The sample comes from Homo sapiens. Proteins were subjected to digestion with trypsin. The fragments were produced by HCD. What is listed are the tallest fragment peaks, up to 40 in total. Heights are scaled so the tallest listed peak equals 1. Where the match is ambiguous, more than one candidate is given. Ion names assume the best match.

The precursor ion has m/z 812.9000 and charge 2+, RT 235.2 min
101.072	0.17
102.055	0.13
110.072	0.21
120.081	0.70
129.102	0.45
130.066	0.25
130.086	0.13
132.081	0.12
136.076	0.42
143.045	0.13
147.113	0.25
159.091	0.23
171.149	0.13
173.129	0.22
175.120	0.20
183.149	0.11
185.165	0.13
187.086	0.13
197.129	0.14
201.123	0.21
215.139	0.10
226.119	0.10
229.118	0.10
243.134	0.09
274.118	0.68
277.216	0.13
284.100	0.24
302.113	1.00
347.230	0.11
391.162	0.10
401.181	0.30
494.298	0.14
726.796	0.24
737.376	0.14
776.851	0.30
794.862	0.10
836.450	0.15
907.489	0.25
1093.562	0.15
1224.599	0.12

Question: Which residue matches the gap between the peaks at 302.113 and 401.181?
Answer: Between the peaks lies a gap of 99.068, matching valine (V), for which the residue mass is 99.068.

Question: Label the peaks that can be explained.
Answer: y1 +K 147.113; y3 +SL 347.230; y4 +F 494.298; y6 +NE 737.376; y7 +V 836.450; y8 +A 907.489; y9 +W 1093.562; y10 +M 1224.599; b2 +DW 302.113; b3 +V 401.181; y1-18 129.102; y1-17 130.086; b2-18 284.100; a2 274.118; int. SL-28 173.129; int. SL 201.123; int. NEF 391.162; imm(E) 102.055; imm(F) 120.081; imm(W) 159.091

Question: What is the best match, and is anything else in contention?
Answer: DWVMWAVNEFSLK (90%)